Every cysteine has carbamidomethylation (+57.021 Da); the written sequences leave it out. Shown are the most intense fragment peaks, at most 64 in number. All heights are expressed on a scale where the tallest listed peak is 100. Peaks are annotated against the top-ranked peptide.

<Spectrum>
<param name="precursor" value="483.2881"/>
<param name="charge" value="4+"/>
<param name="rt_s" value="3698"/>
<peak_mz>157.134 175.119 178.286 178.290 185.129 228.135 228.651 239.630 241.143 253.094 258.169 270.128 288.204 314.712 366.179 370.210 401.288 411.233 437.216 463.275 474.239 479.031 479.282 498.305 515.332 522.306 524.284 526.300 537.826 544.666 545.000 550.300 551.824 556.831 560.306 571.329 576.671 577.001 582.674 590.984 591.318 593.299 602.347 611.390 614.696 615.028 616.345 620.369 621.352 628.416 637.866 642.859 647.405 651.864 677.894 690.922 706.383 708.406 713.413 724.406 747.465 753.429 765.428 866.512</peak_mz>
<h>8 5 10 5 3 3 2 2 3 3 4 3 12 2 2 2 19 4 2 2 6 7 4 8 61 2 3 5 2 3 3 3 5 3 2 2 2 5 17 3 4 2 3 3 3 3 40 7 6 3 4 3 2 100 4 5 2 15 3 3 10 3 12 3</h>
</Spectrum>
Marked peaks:
- a2, 157.134
- y1, 175.119
- b2, 185.129
- int IN, 228.135
- int DH, 253.094
- y4^2+, 258.169
- y2, 288.204
- y5^2+, 314.712
- int LDH, 366.179
- y3, 401.288
- b11^3+, 411.233
- b4, 437.216
- parent-17^4+, 479.031
- parent-17^4+ 13C, 479.282
- y4-17, 498.305
- y4, 515.332
- a5, 522.306
- b5, 550.300
- b10^2+, 551.824
- y15^3+, 582.674
- y5-17, 611.390
- b11^2+, 616.345
- y16^3+, 620.369
- y5, 628.416
- b12-18^2+, 642.859
- y11^2+, 647.405
- b12^2+, 651.864
- y12^2+, 690.922
- b13^2+, 708.406
- y13^2+, 747.465
- b14^2+, 765.428
Peptide matches:
1. ALDHLSVRPLEAINLIR | 99%
Theoretical neutral mass: 1929.1160 Da; Backbone bonds with an ion: 12 of 16; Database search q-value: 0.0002; Species: Escherichia coli; Observed mass: 1929.123 Da; Residues whose order the peaks leave open: D3-H4, V7-L10

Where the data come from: Taxon: Escherichia coli. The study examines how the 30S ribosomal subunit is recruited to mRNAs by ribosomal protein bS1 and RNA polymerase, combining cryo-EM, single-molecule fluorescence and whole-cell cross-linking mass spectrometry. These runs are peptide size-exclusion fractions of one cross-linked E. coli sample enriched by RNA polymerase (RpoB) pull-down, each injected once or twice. Sample conditions: fraction: peptide SEC fraction 8. Digestion: trypsin. Fragmentation by HCD; spectra measured on Orbitrap Fusion Lumos.